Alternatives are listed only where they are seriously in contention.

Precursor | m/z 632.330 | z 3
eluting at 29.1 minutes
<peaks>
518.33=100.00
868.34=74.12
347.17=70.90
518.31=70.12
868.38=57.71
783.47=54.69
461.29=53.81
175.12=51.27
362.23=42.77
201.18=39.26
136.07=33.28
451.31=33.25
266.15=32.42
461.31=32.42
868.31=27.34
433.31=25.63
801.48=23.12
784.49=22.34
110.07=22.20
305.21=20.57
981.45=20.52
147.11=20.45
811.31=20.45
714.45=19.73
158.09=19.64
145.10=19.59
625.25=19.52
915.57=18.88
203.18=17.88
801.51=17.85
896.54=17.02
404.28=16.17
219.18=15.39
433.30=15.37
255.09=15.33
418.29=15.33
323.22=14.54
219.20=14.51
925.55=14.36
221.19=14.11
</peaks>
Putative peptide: [iTRAQ8plex]-GVGPVSLIGGEYDGDR
Match probability: 0.99
Modifications: an iTRAQ 8-plex tag on the N-terminus | Explained intensity: 47% | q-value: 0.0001 | Order taken from the database: P4-V5, G10-E11, Y12-D13, G14-R16
Interpreted peaks: immonium Y (136.07) | y1-17 (158.09) | y3 (347.17) | b1 (362.23) | a2 (433.31) | b2 (461.29) | b3 (518.33) | y5 (625.25) | b5 (714.45) | b6-18 (783.47) | b6 (801.48) | y7 (811.31) | y8 (868.34) | b7-18 (896.54)

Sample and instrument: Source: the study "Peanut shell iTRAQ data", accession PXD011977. Material from Arachis hypogaea was analysed. Recorded for this sample: run type: fraction series; material: shell; extract: high-pH reversed-phase peptide fraction; itraq channels: mixed treatment conditions. The protease used was trypsin. Instrument = TripleTOF 5600.